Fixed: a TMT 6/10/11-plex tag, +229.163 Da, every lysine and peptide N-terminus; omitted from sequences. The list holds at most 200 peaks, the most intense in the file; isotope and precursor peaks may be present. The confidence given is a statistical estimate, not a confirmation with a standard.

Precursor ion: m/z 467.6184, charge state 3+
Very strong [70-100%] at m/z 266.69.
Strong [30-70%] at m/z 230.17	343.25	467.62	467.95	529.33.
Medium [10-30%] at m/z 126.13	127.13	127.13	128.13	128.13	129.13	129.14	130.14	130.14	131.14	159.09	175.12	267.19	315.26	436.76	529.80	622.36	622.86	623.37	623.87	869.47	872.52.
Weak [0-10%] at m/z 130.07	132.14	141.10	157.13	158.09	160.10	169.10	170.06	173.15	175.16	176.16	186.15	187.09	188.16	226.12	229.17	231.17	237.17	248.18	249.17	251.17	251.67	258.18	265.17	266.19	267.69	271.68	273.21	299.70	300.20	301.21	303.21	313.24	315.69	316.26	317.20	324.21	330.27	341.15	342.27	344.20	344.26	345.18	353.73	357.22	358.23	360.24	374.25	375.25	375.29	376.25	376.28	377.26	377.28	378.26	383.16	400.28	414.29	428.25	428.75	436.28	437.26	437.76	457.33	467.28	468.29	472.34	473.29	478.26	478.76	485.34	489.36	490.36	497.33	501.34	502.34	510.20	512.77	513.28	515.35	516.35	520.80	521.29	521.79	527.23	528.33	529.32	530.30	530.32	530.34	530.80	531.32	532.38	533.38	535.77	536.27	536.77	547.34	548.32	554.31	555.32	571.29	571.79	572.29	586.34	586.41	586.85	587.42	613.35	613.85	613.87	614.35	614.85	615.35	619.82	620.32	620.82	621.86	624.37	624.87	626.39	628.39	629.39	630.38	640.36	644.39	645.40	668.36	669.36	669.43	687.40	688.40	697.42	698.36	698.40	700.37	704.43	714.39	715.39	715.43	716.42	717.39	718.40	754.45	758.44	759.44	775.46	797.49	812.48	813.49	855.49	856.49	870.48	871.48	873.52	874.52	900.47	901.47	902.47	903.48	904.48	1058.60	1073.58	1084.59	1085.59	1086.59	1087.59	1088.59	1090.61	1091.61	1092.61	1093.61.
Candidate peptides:
1) LWPAGDKR | 0.99
Calculated monoisotopic mass: 1399.8342 Da; Matched intensity: 73%; Bond coverage: 7 of 7; Source protein: Bifunctional phosphoribosylaminoimidazole carboxylase/phosphoribosylaminoimidazole succinocarboxamide synthetase (Paics, Q9I7S8); Position in protein: 220-227; Species: Drosophila melanogaster; Precursor neutral mass: 1399.833 Da; Residues whose order the peaks leave open: none
Peak annotations: tag reporter (126.13), tag reporter (127.13), tag reporter (127.13), tag reporter (128.13), tag reporter (128.13), tag reporter (129.13), tag reporter (129.14), tag reporter (130.14), tag reporter (130.14), tag reporter (131.14), tag reporter iso1 (132.14), int(PA-CO) (141.10), y1-NH3+ (158.09), immonium W (159.09), immonium W iso1 (160.10), int(PA) (169.10), y1+ (175.12), int(PAG) (226.12), intact tag (230.17), intact tag iso1 (231.17), y2-NH3++ (258.18), y2++ (266.69), y2++ iso1 (267.19), y2++ iso2 (267.69), a1+ (315.26), y3-NH3++ (315.69), a1+ iso1 (316.26), y3++ (324.21), int(PAGD) (341.15), b1+ (343.25), y4-NH3++ (344.20), b1+ iso1 (344.26), y6-NH3++ (428.25), y6-NH3++ iso1 (428.75), y6++ (436.76), y6++ iso1 (437.26), y6++ iso2 (437.76), precursor+++ (467.62), precursor+++ iso1 (467.95), precursor+++ iso2 (468.29), int(DK) (473.29), a2+ (501.34), a2+ iso1 (502.34), y2-NH3+ (515.35), y2-NH3+ iso1 (516.35), y7-H2O++ (520.80), y7-NH3++ (521.29), y7-NH3++ iso1 (521.79), b2+ (529.33), y7++ (529.80), y7++ iso1 (530.30), y7++ iso2 (530.80), y2+ (532.38), y2+ iso1 (533.38), b7++ (613.87), b3+ (626.39), y3-H2O+ (629.39), y3-NH3+ (630.38), a4+ (669.43), y4-NH3+ (687.40), y4-NH3+ iso1 (688.40), b4+ (697.42), int(PAGDK) (698.40), y4+ (704.43), b5+ (754.45), y5-NH3+ (758.44), y5-NH3+ iso1 (759.44), y5+ (775.46), y6-NH3+ (855.49), y6-NH3+ iso1 (856.49), b6+ (869.47), b6+ iso1 (870.48), b6+ iso2 (871.48), y6+ (872.52), y6+ iso1 (873.52), y6+ iso2 (874.52), y7+ (1058.60)

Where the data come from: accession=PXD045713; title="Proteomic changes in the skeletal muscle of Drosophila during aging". Derived from Drosophila melanogaster. The sample: run type: fraction series; strain: w1118; material: thorax (skeletal muscle), male; mixed conditions: age 1 week and 8 weeks; fraction: 12. Proteolytic enzyme: trypsin. Fragmentation by HCD; spectra measured on Orbitrap Fusion.